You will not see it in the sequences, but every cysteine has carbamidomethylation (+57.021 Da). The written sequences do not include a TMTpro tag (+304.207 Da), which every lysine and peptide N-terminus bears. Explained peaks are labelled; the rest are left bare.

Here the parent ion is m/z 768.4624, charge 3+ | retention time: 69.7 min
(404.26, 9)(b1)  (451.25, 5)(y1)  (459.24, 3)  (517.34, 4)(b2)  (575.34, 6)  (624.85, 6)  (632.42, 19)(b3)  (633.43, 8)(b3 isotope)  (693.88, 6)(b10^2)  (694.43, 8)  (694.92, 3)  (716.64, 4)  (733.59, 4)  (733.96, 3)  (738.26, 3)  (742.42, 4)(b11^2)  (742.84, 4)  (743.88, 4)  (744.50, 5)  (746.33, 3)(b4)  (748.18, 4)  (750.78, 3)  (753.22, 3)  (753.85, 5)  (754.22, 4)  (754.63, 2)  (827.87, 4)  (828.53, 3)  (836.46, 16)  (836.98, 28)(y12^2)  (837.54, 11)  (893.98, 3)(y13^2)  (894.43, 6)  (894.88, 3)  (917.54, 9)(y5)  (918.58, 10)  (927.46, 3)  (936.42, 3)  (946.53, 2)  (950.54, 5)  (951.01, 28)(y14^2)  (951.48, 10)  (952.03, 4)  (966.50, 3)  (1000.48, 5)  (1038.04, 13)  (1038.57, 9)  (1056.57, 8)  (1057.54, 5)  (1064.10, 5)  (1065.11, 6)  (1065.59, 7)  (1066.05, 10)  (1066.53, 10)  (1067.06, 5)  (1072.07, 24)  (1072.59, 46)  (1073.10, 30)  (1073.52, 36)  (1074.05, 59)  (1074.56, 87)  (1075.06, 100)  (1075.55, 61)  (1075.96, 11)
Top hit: VLDNAATQIRPLQQK (prob. 0.90)
Chemical formula: C89[13C]14H177N25[15N]4O29
Monoisotopic mass: 2302.3618 Da
Mass error: +1.5 ppm
Cleavages seen: 7 of 14
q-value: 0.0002
Source protein: GH18 domain-containing protein (KY5_6635, A0A291QJM9)
Position in protein: 104-118
Order not fixed by the main ion series: A5-R10, L12-Q14

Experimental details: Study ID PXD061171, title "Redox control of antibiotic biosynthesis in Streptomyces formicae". Organism(s): Streptomyces formicae. Experimental condition: material: whole-cell biomass; medium: SFM agar; time: 5 days growth. Digested with trypsin. Spectra were recorded on Orbitrap Eclipse using CID fragmentation. Fragment masses are of low resolution, good to about 0.5 m/z.